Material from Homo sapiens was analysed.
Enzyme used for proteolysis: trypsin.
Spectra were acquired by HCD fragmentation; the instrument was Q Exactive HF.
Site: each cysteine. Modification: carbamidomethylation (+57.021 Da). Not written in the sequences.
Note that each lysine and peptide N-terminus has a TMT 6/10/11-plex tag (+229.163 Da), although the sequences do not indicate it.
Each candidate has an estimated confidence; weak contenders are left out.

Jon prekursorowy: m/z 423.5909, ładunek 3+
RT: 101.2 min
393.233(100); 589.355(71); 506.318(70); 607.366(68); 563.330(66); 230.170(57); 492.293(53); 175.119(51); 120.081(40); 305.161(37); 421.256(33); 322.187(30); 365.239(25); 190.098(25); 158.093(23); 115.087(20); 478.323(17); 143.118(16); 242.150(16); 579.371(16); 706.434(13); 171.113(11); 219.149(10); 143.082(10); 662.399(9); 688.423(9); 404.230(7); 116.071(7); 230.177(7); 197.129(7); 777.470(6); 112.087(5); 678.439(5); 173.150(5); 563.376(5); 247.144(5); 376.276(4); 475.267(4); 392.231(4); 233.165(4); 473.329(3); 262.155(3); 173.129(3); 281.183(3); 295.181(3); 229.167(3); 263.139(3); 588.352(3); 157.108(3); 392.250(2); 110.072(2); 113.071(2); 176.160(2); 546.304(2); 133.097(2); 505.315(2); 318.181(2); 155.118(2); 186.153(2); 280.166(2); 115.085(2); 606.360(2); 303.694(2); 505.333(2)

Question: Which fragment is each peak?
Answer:
mz,ion
175.119,y1 +R
322.187,y2 +F
421.256,y3 +V
492.293,y4 +A
563.330,y5 +A
662.399,y6 +V
393.233,b1 +Y
506.318,b2 +L
607.366,b3 +T
706.434,b4 +V
777.470,b5 +A
157.108,y1-H2O
158.093,y1-NH3
305.161,y2-NH3
404.230,y3-NH3
475.267,y4-NH3
546.304,y5-NH3
589.355,b3-H2O
688.423,b4-H2O
365.239,a1
478.323,a2
579.371,a3
678.439,a4
115.087,internal-AA-CO
143.082,internal-AA
143.118,internal-VA-CO
171.113,internal-VA
219.149,internal-VF-CO
242.150,internal-VAA
247.144,internal-VF
318.181,internal-AVF
112.087,immonium R-NH3
120.081,immonium F
230.170,tag ion

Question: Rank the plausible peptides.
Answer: YLTVAAVFR (confidence 0.99)